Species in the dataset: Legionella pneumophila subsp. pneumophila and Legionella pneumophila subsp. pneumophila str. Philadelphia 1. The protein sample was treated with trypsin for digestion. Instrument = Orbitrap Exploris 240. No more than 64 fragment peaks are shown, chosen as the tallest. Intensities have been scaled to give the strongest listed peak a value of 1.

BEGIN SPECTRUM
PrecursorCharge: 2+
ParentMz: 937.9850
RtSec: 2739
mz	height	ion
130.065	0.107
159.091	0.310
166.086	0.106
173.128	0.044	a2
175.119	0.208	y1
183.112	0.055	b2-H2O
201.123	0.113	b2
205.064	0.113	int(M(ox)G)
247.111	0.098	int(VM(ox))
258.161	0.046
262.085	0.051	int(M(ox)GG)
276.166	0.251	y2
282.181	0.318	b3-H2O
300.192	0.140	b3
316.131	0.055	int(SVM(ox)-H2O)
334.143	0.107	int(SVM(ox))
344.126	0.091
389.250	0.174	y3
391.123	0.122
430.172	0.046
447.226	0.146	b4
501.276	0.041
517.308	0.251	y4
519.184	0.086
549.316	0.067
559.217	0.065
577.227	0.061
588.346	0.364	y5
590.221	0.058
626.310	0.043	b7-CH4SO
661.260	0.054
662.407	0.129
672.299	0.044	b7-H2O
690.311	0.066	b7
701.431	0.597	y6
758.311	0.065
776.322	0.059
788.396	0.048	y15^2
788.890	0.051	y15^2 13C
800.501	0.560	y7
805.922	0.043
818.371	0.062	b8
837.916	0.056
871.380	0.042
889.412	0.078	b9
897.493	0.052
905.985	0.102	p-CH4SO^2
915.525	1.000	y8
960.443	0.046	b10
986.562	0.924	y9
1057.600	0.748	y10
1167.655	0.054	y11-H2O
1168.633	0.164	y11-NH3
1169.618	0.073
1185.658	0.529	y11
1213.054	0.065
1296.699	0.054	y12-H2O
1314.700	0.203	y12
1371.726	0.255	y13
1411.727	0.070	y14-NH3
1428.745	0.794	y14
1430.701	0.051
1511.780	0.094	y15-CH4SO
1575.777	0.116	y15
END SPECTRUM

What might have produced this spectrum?
ISVM(ox)GGEQAAN(deam)VLAQITR
Confidence: 0.99
Could also be: none

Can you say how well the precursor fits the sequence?
The mass error is -0.7 ppm, as the calculated m/z is 937.9857.